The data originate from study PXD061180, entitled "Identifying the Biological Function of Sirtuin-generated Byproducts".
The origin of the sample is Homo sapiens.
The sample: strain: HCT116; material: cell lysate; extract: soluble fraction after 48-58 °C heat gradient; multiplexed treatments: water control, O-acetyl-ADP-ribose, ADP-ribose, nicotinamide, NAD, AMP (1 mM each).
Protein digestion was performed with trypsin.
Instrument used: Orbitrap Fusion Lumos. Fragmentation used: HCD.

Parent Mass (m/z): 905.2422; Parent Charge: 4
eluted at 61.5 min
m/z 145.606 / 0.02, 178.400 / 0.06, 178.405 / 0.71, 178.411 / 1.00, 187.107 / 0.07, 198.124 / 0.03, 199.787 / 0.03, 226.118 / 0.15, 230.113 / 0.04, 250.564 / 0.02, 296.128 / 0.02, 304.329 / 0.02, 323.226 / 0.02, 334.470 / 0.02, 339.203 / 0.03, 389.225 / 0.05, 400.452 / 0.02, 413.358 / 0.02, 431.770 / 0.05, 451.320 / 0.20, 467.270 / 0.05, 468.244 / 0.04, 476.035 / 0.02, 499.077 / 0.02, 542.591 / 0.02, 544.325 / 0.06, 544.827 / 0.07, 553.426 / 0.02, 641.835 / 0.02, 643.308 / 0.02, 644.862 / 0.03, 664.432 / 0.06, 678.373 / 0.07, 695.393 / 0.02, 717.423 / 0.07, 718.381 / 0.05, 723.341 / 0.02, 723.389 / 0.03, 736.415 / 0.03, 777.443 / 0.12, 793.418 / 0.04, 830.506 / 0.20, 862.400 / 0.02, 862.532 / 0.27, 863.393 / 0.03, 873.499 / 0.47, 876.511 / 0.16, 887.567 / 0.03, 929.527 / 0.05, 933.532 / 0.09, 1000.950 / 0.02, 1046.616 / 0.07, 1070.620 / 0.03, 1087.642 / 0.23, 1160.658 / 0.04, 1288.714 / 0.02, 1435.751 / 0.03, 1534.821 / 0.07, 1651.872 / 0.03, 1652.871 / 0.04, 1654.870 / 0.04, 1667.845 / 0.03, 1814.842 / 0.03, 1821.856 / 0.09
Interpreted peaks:
451.320,y1+ +K[+304.2071]
664.432,y3+ +NV
862.532,y5+ +PT
431.770,y5++
1087.642,y7+ +PQ
544.325,y7++
678.373,b4+
777.443,b5+ +V
876.511,b6+ +V
933.532,b7+ +G
1046.616,b8+ +L
1160.658,b9+ +N
1288.714,b10+ +Q
1435.751,b11+ +M[+15.9949]
1534.821,b12+ +V
1070.620,y7-NH3+
339.203,internal-PQI
468.244,internal-PQIE
544.827,y7++ 13C
Ranked matches:
- [+304.2071]-SASQVVGLNQM[+15.9949]VPQIEGNTGTVPQPTNVK[+304.2071] (confidence 90%)
Chemical formula: C143[13C]14H263N39[15N]4O51S
Calculated monoisotopic mass: 3616.9380 Da
Mass error: +0.5 ppm
Explained intensity: 31%
Source protein: Zinc finger CCHC domain-containing protein 2 (ZCCHC2, Q9C0B9)
Location: 871-899
Species: Homo sapiens
Precursor neutral mass: 3616.940 Da